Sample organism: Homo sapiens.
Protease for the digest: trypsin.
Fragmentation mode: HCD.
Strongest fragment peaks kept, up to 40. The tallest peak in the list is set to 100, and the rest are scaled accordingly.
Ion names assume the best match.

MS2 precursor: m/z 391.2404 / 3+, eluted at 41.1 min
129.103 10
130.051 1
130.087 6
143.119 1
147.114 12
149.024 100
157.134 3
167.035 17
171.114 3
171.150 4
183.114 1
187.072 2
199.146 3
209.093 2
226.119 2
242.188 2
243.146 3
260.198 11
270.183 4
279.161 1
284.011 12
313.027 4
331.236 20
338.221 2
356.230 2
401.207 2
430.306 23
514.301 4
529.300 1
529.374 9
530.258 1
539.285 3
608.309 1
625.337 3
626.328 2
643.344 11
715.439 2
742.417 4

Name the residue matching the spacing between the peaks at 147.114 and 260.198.
Observed difference: 113.084. Matching residue: leucine or isoleucine (L/I). Residue mass: 113.084.

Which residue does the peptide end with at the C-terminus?
Lysine (K)

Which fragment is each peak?
147.114 [y1], 260.198 [y2], 331.236 [y3], 430.306 [y4], 529.374 [y5], 715.439 [y7], 243.146 [b2], 356.230 [b3], 514.301 [b5], 643.344 [b6], 742.417 [b7], 129.103 [y1-18], 130.087 [y1-17], 242.188 [y2-18], 226.119 [b2-17], 338.221 [b3-18], 625.337 [b6-18], 270.183 [VVA internal], 401.207 [LTGE internal]

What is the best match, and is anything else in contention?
{"NKLTGEVVALK": "near certain, 99%"}

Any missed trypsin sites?
Count: 1. Location: after K2.

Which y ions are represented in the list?
y1, y2, y3, y4, y5 and y7.

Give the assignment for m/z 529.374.
m/z 529.374 = y5; the last 5 residues (VVALK), charge 1+.

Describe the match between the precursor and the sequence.
Calculated m/z: 391.2397; error: +1.8 ppm.